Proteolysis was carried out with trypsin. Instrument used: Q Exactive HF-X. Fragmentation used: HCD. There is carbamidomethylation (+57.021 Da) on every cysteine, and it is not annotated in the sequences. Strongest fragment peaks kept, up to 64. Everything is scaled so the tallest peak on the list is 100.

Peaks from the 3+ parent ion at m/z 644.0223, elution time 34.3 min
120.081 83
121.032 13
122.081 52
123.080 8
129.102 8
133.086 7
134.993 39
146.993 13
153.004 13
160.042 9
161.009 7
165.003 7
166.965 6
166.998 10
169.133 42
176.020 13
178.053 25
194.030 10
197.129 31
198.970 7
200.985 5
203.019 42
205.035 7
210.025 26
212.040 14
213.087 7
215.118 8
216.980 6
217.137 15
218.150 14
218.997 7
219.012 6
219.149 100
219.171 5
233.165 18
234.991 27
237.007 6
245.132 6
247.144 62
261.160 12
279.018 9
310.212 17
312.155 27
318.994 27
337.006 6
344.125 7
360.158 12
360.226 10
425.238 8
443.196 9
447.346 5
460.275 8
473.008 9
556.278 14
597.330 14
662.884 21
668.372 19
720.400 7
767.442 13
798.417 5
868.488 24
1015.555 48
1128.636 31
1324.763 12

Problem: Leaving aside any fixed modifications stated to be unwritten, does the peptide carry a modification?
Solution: Negative.

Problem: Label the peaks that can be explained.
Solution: a2 219.149, immonium F 120.081, b2 247.144, y9 1015.555, int PV-28 169.133, int PV 197.129, y10 1128.636, int DPV 312.155, y8 868.488, y12^2 662.884, y6 668.372, int FL-28 233.165, int PVI 310.212, int LM-28 217.137, y5 597.330, y2 218.150, y7 767.442, int FL 261.160, int LMD 360.158, y12 1324.763, b3 360.226, int MDPV 443.196, y1-18 129.102, int DPVI 425.238, y4 460.275, int DP 213.087, int MDP 344.125, y13^2 720.400, int LM 245.132

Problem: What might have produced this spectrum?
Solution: VFLMDPVIFTVAHLEAK - 99%

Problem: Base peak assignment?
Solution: You are looking at a2 at m/z 219.149, which corresponds to the first 2 residues (VF), charge 1+, minus CO.

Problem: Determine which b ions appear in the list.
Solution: b2 and b3.

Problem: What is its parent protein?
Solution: Adhesion G protein-coupled receptor L1 (Adgrl1, Q80TR1), residues 773 to 789.

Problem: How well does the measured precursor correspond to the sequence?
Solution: The mass error is +0.9 ppm, as the calculated m/z is 644.0217.